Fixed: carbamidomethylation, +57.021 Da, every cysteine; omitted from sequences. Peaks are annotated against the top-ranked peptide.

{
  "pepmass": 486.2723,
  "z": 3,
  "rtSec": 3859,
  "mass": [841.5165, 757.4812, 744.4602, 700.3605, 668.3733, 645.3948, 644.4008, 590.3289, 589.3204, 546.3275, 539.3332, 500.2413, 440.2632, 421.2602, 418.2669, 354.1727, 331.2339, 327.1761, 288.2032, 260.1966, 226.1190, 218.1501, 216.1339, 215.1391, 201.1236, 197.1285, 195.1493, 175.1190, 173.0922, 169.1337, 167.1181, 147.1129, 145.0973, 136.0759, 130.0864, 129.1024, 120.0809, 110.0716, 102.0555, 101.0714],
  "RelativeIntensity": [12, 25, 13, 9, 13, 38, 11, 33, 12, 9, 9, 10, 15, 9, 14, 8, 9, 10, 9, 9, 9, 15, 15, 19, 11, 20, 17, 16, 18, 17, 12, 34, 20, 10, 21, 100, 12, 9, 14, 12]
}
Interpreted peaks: 101.0714 Q immonium, 129.1024 y1-H2O, 130.0864 y1-NH3, 145.0973 a2, 147.1129 y1, 173.0922 b2, 201.1236 y4-NH3 2+, 260.1966 y2, 418.2669 y4, 421.2602 y8 2+, 546.3275 y5, 645.3948 y6, 744.4602 y7, 841.5165 y8
Likeliest peptide: TAVDAASPVVQTGLK (prob. 99%)
Modifications: none; Chemical formula: C63H109N17O22; Theoretical neutral mass: 1455.7933 Da; Mass error: +1.2 ppm; Bond coverage: 8 of 14; Protein's organism: Chlorella vulgaris

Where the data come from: The sample was obtained from Chlorella vulgaris. The peptides come from proteins digested with trypsin. Fragmentation was carried out by HCD, with Q Exactive as the instrument.